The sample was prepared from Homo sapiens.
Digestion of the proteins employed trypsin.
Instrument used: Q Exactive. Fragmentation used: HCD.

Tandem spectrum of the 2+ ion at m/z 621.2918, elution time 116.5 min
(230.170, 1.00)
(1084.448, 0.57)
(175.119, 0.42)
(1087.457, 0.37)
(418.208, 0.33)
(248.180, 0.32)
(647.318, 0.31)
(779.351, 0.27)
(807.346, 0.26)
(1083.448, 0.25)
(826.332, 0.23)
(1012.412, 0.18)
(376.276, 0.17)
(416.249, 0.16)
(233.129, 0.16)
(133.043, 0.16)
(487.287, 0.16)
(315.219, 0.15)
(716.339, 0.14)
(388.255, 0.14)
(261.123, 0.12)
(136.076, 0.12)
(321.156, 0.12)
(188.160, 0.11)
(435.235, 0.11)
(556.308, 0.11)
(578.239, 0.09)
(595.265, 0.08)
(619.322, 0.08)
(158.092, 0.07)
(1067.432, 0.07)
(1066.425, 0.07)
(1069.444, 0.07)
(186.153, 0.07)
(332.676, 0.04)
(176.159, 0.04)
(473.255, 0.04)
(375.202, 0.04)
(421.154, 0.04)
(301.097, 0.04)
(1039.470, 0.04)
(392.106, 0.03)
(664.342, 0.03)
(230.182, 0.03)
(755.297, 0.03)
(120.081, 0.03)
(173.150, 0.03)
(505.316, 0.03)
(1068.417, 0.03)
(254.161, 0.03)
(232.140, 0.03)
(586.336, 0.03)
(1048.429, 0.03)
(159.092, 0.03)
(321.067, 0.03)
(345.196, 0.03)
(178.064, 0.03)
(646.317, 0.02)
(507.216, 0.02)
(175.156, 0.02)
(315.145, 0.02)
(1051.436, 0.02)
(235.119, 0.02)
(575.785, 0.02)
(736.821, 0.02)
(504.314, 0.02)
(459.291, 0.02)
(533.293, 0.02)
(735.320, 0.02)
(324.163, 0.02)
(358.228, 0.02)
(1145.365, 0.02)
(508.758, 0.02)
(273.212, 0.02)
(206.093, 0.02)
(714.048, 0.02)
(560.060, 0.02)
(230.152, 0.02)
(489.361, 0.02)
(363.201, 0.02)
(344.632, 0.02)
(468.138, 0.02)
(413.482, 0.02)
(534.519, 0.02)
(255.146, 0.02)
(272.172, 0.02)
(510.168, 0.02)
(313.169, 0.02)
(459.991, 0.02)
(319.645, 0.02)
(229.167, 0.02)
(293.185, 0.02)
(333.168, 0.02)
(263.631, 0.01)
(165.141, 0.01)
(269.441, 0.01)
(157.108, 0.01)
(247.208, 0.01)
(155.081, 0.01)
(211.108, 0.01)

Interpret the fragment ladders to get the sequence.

From precursor m/z 621.2918 and charge 2+, the neutral mass comes to 1240.569 Da.

Take water plus a proton (19.018) as the start and read the y series from the C-terminus:
y1 175.119: +156.101 = R
y3 435.235: +260.116 = a gap consistent with L/I + M(+15.99), or P + Y
y4 595.265: +160.030 = C(+57.02)
y5 755.297: +160.032 = C(+57.02)
y6 826.332: +71.035 = A
The gap from the last y ion to the whole peptide (MH+) is 415.24, which corresponds to W with the terminal +229.16

b-ion series, N-terminus onward, starting at 1.007 (a proton):
b1 416.249: +415.242 = W with the terminal +229.16
b2 487.287: +71.038 = A
b3 647.318: +160.031 = C(+57.02)
b4 807.346: +160.028 = C(+57.02)
The gap from the last b ion to the whole peptide (MH+, less water) is 416.22, which corresponds to a gap, not read here

Putting the steps together: (tmt)-WAC(cam)C(cam)<260.116>R. This is not a full sequence.

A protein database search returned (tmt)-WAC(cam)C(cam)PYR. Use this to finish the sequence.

The gap of 260.116 is PY, calculated 260.116.
Its calculated mass is 1240.568 Da, and the precursor gives 1240.569.

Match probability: 0.95
Matched peaks:
230.17	cleaved tag
175.12	y1+
418.21	y3-NH3+
647.32	b3+
779.35	a4+
807.35	b4+
826.33	y6+
416.25	b1+
133.04	C(cam) immonium
487.29	b2+
388.26	a1+
136.08	Y immonium
321.16	y2-NH3+
435.24	y3+
578.24	y4-NH3+
595.27	y4+
619.32	a3+
158.09	y1-NH3+
421.15	int(C(cam)PY)
392.11	int(AC(cam)C(cam))
755.30	y5+
159.09	W immonium
459.29	a2+
157.11	y1-H2O+